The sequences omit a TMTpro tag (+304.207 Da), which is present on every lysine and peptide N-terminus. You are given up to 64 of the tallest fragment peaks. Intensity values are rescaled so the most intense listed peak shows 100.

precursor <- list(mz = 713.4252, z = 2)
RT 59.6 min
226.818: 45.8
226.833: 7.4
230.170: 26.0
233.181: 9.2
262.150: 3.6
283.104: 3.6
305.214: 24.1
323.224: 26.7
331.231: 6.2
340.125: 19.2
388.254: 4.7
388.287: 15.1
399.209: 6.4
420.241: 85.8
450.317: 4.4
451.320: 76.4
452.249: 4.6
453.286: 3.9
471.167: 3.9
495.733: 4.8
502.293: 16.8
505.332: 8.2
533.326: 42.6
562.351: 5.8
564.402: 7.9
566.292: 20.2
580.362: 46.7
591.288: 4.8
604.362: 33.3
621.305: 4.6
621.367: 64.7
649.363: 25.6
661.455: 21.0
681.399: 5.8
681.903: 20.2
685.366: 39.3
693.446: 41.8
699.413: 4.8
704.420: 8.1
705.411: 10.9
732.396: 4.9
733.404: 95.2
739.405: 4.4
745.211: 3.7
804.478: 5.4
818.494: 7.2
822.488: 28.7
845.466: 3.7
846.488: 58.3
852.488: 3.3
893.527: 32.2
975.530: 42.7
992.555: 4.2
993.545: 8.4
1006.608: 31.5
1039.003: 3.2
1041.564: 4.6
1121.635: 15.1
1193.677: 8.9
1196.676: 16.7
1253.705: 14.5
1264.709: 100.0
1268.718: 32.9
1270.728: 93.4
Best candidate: DIAEIEK
Reliability: 99%
Other possibilities: none
PTMs: only the fixed ones | Elemental formula: C51[13C]14H110N10[15N]4O20 | Bonds covered: 6 of 6 | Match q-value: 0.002 | Protein match: DNA polymerase I (polA, Q6MPP6) | Location: 505-511 | Species: Bdellovibrio bacteriovorus
Assigned peaks: 305.214 [intact tag]; 420.241 [b1]; 451.320 [y1]; 505.332 [a2]; 533.326 [b2]; 562.351 [y2-H2O]; 580.362 [y2]; 604.362 [b3]; 693.446 [y3]; 704.420 [parent-H2O²⁺]; 705.411 [a4]; 733.404 [b4]; 804.478 [y4-H2O]; 818.494 [a5]; 822.488 [y4]; 846.488 [b5]; 893.527 [y5]; 975.530 [b6]; 1006.608 [y6]

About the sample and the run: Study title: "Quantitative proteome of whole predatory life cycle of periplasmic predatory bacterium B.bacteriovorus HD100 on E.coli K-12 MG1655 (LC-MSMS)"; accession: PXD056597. The sample originates from Bdellovibrio bacteriovorus HD100. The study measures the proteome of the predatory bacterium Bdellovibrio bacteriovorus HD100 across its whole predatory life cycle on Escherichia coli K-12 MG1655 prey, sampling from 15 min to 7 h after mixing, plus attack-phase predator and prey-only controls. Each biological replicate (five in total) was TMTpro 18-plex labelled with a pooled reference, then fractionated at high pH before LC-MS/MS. The sample: strain: HD100 and K-12 MG1655; material: cell pellet; genotype: wild type; medium: Ca/HEPES buffer. Enzyme used for proteolysis: trypsin. MS/MS acquired on Orbitrap Fusion Lumos.